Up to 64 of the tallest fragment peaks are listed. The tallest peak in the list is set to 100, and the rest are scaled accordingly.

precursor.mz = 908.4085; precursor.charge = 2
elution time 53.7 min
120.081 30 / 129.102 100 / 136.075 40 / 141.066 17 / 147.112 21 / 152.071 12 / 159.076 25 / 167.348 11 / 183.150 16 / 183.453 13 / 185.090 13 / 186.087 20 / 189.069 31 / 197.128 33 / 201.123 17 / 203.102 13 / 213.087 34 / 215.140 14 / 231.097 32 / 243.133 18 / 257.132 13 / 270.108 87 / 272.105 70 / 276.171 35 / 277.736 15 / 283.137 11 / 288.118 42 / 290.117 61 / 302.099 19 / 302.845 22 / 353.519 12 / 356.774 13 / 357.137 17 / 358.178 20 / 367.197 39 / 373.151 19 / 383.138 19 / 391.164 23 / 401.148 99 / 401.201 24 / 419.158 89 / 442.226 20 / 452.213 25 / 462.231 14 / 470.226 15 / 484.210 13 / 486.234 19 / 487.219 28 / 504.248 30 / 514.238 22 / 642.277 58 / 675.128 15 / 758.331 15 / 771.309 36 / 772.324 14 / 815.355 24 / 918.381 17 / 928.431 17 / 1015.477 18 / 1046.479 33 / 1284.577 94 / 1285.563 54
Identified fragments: 367.197 [y3 +KGY]; 758.331 [y6 +DEF]; 815.355 [y7 +G]; 928.431 [y8 +L]; 1015.477 [y9 +S]; 1284.577 [y12 +PGD]; 189.069 [b2 +MG]; 290.117 [b3 +T]; 419.158 [b4 +E]; 272.105 [b3-H2O]; 401.148 [b4-H2O]; 514.238 [b5-H2O]; 391.164 [a4]; 270.108 [PGD internal]; 288.118 [GTE internal]; 302.099 [GDE internal]; 357.137 [PGDS internal]; 401.201 [GTEI internal]; 462.231 [EFKG internal]; 470.226 [PGDSL internal]; 120.081 [imm(F)]; 136.075 [imm(Y)]
Leading candidate: MGTEIPGDSLGDEFKGY
Est. probability: 0.99
Also possible: none in contention
PTMs: none | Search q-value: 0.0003 | Neutral mass: 1814.802 Da | Residues the ladder does not order: M1-G2, P6-D8, D12-F14, K15-Y17

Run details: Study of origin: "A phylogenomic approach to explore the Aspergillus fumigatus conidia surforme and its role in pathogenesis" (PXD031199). Experimental condition: material: conidial surface peptides (trypsin shaving); medium: potato dextrose agar. The protein sample was treated with trypsin for digestion. Spectrometer: Q Exactive HF.